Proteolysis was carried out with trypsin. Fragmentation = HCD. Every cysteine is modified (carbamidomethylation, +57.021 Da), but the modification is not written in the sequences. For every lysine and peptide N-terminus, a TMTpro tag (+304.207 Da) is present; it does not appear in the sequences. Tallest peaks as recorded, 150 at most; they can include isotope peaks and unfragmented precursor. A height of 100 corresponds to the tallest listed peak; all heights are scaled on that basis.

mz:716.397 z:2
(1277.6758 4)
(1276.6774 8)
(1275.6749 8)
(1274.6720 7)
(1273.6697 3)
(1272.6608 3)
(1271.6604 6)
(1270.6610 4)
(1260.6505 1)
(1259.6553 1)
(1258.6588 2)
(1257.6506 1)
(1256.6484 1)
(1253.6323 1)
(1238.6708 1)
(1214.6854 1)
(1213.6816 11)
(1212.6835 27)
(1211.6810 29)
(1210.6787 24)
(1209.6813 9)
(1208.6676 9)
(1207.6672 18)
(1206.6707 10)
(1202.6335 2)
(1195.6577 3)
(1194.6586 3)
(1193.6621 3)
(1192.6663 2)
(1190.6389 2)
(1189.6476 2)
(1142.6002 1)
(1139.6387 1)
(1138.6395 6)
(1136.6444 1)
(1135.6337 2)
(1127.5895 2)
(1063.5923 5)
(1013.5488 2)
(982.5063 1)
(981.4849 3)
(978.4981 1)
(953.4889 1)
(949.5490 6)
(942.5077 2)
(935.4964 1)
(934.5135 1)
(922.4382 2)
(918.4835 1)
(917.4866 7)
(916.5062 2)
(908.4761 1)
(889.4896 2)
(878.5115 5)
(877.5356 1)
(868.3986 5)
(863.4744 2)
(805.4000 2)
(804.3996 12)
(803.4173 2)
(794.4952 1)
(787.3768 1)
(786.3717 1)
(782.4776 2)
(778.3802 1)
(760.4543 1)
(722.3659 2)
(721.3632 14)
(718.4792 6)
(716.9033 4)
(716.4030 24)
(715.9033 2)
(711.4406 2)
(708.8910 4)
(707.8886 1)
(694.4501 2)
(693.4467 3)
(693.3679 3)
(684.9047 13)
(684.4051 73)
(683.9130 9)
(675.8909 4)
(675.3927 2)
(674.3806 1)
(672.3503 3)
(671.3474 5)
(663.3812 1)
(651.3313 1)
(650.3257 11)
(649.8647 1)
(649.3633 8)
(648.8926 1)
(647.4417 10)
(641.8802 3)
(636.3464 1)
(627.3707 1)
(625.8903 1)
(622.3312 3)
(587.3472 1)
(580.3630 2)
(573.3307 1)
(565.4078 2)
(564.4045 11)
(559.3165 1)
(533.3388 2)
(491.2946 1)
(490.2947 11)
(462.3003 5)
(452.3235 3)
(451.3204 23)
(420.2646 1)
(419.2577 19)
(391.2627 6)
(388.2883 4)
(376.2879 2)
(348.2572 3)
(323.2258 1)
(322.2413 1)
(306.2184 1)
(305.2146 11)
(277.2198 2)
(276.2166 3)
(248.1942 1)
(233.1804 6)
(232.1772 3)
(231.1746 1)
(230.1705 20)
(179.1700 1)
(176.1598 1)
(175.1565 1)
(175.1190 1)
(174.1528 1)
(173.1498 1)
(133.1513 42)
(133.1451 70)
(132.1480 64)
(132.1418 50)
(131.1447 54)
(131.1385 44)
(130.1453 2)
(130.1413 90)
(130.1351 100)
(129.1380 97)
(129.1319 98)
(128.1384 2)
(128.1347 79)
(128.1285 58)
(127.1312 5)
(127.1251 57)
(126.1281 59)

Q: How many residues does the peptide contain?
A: Length: 7 residues.

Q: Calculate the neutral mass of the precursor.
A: 1430.779 Da, from (m/z − 1.00728) × 2.

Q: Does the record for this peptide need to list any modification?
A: Yes, this peptide has oxidation on M5.

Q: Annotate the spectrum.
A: {"126.1281": "reporter", "127.1251": "reporter", "127.1312": "reporter", "128.1285": "reporter", "128.1347": "reporter", "128.1384": "reporter", "129.1319": "reporter", "129.1380": "reporter", "130.1351": "reporter", "130.1413": "reporter", "130.1453": "reporter", "131.1385": "reporter", "131.1447": "reporter", "132.1418": "reporter", "132.1480": "reporter", "133.1451": "reporter", "133.1513": "reporter", "305.2146": "tag ion", "306.2184": "tag ion iso1", "391.2627": "a1", "419.2577": "b1", "420.2646": "b1 iso1", "451.3204": "y1", "452.3235": "y1 iso1", "462.3003": "a2", "490.2947": "b2", "491.2946": "b2 iso1", "564.4045": "y2", "565.4078": "y2 iso1", "622.3312": "a3", "647.4417": "y3-CH4SO", "650.3257": "b3", "651.3313": "b3 iso1", "684.4051": "precursor-CH4SO^2", "684.9047": "precursor-CH4SO^2 iso1", "693.3679": "a4", "707.8886": "precursor-NH3^2", "711.4406": "y3", "716.4030": "precursor^2", "716.9033": "precursor^2 iso1", "718.4792": "y4-CH4SO", "721.3632": "b4", "722.3659": "b4 iso1", "782.4776": "y4", "804.3996": "b5-CH4SO", "805.4000": "b5-CH4SO iso1", "868.3986": "b5", "878.5115": "y5-CH4SO", "917.4866": "b6-CH4SO", "918.4835": "b6-CH4SO iso1", "942.5077": "y5", "949.5490": "y6-CH4SO", "953.4889": "a6", "981.4849": "b6", "1013.5488": "y6"}

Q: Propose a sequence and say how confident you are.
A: NACAM(ox)LK, probability 90%

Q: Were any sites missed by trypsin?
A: No missed sites.

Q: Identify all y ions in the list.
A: y1, y2, y3, y4, y5 and y6.

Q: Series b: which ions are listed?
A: b1, b2, b3, b4, b5 and b6.